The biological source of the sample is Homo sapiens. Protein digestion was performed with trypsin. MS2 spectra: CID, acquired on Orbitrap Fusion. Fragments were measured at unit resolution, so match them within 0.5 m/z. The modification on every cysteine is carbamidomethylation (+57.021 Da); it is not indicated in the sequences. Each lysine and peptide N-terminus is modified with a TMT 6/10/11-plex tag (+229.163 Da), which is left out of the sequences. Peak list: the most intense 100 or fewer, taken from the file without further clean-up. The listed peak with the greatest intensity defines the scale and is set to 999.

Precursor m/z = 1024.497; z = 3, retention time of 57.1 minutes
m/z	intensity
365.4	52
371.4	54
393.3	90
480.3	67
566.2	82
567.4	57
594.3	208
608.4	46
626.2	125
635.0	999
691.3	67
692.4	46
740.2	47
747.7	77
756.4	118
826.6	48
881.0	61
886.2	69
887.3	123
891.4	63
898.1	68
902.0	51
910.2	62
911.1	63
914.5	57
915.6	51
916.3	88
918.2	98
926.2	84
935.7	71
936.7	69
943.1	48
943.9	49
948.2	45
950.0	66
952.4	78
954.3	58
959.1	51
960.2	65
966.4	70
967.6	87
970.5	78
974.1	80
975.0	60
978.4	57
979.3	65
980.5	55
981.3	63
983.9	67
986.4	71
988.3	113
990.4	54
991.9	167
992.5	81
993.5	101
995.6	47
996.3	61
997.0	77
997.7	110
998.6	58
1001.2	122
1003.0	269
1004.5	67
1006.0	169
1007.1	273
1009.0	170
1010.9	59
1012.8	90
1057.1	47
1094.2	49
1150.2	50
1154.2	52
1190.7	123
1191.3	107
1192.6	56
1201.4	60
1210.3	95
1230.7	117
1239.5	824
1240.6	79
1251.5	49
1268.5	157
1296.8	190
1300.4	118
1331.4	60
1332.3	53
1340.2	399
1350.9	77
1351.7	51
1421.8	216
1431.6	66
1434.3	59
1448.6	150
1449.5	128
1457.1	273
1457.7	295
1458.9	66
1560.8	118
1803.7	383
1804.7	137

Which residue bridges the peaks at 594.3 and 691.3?
The distance between the peaks is 97.0, which fits the residue mass of proline (P), 97.1.

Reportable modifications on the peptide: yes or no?
None to report.

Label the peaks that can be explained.
635.0: y12(2+), 1239.5: y24(2+), 1340.2: y26(2+), 1803.7: b15, 594.3: b3, 1296.8: y25(2+), 1268.5: y12, 1804.7: b15 M+1, 887.3: b6, 1190.7: y23(2+), 1300.4: b10, 756.4: y15(2+), 1560.8: b12, 393.3: b1, 566.2: a3 or y5-H2O, 952.4: y9-NH3, 1350.9: b24(2+), 935.7: y18(2+), 886.2: y17(2+), 480.3: b2, 691.3: b4, 1431.6: b11, 1201.4: b9, 1251.5: y12-NH3

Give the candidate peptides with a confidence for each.
YSNPPVQGEVMEGADNQGAGEQGRPVR (0.99)

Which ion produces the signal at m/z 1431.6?
m/z 1431.6 is assigned as b11, that is, the first 11 residues (YSNPPVQGEVM), charge 1+.

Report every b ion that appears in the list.
b1, b2, b3, b4, b6, b9, b10, b11, b12, b15 and b24.

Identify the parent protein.
Y-box-binding protein 1 (YBX1, P67809), residues 208 to 234.

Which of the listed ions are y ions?
y12, y15, y17, y18, y23, y24, y25 and y26.